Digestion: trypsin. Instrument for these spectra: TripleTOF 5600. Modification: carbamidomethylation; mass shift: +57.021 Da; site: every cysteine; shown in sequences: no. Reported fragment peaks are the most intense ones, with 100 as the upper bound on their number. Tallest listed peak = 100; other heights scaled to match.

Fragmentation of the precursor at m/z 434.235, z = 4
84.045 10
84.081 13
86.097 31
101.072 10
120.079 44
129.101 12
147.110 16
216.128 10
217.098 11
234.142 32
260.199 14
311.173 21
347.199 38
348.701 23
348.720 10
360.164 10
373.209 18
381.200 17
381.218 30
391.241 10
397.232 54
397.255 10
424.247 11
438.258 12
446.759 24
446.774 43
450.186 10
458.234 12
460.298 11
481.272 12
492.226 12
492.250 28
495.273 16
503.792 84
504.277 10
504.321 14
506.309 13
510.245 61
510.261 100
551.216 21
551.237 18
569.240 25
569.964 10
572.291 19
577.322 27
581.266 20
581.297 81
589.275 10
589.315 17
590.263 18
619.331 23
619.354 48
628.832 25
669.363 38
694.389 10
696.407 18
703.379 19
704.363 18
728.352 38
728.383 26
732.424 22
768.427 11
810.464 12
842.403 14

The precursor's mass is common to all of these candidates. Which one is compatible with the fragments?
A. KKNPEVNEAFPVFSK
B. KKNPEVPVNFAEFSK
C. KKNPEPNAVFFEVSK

The answer is KKNPEVPVNFAEFSK, option B.

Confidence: confident, 99%
Annotated peaks:
mz,ion
84.05,E-H2O immonium
84.08,K-NH3 immonium
120.08,F immonium
129.10,b2++
147.11,y1
234.14,y2
311.17,int PVN
348.70,b6++
381.22,y3
397.23,b7++
438.26,b8-NH3++
446.76,b8++
492.25,y4-H2O
495.27,b9-NH3++
503.79,b9++
510.26,y4
577.32,b10++
581.30,y5
696.41,b6
728.35,y6
842.40,y7